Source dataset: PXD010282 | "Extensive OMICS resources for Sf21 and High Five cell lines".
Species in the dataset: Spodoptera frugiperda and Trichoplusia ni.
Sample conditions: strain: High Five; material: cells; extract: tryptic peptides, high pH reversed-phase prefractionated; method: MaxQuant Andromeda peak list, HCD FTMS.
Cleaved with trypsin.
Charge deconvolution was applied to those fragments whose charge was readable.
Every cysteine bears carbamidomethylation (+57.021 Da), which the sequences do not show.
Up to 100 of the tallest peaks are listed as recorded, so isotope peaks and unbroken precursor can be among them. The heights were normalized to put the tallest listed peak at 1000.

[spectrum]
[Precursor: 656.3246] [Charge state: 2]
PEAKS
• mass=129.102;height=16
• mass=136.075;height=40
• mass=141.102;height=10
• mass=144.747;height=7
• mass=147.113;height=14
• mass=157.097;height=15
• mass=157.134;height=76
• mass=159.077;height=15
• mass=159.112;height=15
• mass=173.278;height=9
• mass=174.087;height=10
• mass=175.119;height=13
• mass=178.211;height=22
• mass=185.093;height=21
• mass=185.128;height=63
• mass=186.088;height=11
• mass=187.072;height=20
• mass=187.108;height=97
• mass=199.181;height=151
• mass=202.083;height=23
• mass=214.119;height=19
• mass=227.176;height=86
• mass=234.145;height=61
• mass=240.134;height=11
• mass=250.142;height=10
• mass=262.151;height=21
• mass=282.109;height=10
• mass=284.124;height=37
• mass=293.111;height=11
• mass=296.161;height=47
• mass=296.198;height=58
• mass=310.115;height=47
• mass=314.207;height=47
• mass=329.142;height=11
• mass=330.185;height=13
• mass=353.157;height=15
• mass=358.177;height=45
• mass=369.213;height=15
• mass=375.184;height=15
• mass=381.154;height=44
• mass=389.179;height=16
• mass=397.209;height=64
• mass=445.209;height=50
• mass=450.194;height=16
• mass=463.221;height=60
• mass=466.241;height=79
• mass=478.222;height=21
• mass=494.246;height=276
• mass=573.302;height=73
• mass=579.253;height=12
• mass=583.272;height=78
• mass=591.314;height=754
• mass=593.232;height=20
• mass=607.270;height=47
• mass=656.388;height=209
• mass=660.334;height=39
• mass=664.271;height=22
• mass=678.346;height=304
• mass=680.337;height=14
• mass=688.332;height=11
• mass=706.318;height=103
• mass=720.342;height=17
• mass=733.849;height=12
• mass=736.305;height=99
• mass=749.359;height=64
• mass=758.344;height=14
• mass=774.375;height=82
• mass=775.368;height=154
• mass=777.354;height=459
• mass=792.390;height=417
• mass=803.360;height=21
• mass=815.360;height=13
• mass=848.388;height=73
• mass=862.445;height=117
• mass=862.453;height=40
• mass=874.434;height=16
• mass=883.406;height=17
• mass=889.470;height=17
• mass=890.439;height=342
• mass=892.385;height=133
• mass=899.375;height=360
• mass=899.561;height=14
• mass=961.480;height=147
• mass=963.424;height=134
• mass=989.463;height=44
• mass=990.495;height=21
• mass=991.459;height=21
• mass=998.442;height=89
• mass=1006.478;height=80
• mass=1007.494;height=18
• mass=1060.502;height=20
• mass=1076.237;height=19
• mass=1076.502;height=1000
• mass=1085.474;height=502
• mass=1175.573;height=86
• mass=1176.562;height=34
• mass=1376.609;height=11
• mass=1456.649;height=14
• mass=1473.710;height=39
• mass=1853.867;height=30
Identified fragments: 175.119 y1 | 262.151 y2 | 478.222 y4 | 607.270 y5 | 736.305 y6 | 899.375 y7 | 450.194 y7²⁺ | 998.442 y8 | 1085.474 y9 | 227.176 b2 | 314.207 b3 | 296.198 b3-H2O | 199.181 a2 | 136.075 immonium Y
Matches:
* LLSVYEESESR | 99%
Calculated monoisotopic mass: 1310.6354 Da; Precursor mass error: -0.6 ppm; Intensity explained: 19%; Bonds covered: 8 of 10; Measured neutral mass: 1310.635 Da; Order not fixed by the main ion series: S8-E9